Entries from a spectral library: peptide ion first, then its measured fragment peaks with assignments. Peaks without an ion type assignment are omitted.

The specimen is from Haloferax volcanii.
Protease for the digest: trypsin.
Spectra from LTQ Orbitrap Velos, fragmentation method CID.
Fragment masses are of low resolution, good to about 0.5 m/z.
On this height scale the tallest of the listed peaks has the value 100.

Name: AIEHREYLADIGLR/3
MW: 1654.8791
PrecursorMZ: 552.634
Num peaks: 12
450.6 35 b7^2
458.5 22 y4
459.4 7 y4+i
507.1 42 b8^2
573.4 23 y5
600.0 38 b10^2
603.6 10 y10^2
644.4 37 y6
645.5 13 y6+i
672.1 47 y11^2
736.8 100 y12^2
757.6 12 y7
Reliability: very strong, 99%

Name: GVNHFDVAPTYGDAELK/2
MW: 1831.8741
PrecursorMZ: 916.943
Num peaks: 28
408.2 13 b4
460.5 8 y4
497.4 10 y9^2
555.5 26 b5
632.4 16 y6
670.5 15 b6
741.5 25 a7
752.5 12 b7-NH3
769.6 23 b7
770.4 7 b7+i
778.5 8 y7-NH3
782.2 7 y14^2
795.5 7 y7
822.6 9 b8-H2O
840.5 65 b8
841.5 17 b8+i
975.6 7 y9-H2O
993.6 100 y9
994.7 38 y9+i
1064.7 94 y10
1065.7 17 y10+i
1163.8 15 y11
1278.8 60 y12
1279.9 24 y12+i
1373.8 13 b13
1426.0 25 y13
1427.1 15 y13+i
1574.0 9 b15
Reliability: very strong, 99%

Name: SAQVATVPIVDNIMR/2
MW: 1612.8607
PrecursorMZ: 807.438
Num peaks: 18
386.2 3 b4
439.3 2 b5-H2O
457.3 3 b5
533.4 2 y4
540.3 4 b6-H2O
558.3 3 b6
639.4 30 b7-H2O
648.4 3 y5
657.4 11 b7
658.5 2 b7+i
747.5 2 y6
860.5 3 y7
957.6 100 y8
958.7 31 y8+i
1056.7 12 y9
1057.8 3 y9+i
1157.8 7 y10
1158.7 3 y10+i
Reliability: very strong, 99%

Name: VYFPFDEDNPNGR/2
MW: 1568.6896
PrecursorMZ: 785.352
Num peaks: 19
410.3 5 b3
443.3 8 y4
532.3 2 y9^2
540.4 3 y5-NH3
557.3 9 y5
558.4 3 y5+i
580.9 52 y10^2
654.5 100 b5 or y11^2
672.4 7 y6
801.5 4 y7
916.5 13 y8
917.5 3 y8+i
1063.6 4 y9
1127.6 4 b9
1128.6 3 b9+i
1160.6 52 y10
1161.6 16 y10+i
1307.6 7 y11
1308.7 3 y11+i
Reliability: very strong, 99%